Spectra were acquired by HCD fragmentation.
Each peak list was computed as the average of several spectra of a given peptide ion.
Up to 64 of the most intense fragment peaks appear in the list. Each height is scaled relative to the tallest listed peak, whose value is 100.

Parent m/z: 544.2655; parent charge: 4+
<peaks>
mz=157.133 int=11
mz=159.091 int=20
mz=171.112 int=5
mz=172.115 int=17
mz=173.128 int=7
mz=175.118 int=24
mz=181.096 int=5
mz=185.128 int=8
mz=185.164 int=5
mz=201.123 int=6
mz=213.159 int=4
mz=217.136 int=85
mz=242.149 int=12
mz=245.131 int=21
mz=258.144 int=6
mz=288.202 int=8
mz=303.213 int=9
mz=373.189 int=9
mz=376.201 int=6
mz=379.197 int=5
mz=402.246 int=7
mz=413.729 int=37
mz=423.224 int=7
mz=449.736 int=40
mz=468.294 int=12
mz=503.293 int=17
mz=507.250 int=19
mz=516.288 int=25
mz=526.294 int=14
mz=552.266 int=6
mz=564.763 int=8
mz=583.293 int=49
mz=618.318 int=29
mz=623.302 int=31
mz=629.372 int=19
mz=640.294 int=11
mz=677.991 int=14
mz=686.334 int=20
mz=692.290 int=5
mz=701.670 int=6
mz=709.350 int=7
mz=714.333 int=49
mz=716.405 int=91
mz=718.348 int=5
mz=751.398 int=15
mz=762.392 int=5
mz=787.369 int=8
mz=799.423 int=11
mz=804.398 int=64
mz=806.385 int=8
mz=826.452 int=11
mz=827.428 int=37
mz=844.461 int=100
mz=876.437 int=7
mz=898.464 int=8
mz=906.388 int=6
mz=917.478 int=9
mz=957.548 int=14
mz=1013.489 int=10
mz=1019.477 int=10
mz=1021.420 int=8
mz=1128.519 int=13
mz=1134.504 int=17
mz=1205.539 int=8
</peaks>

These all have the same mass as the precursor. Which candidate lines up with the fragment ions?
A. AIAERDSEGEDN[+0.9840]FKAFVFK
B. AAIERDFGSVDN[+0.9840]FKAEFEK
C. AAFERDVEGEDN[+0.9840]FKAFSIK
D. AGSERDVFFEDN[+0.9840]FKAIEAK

AAIERDFGSVDN[+0.9840]FKAEFEK, candidate B. Tally of matched b and y ions: 4 for A, 14 for B, 2 for C and 2 for D.

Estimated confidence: very strong
Peaks accounted for: y7^2+ = 449.74, y5 = 623.30, y8^2+ = 507.25, y6 = 751.40, y17^3+ = 677.99, y9 = 1128.52, y16^3+ = 640.29, y8 = 1013.49, y7 = 898.46, y9^2+ = 564.76, y3 = 423.22, y6^2+ = 376.20, y4 = 552.27, y2-H2O = 258.14, y18^3+ = 701.67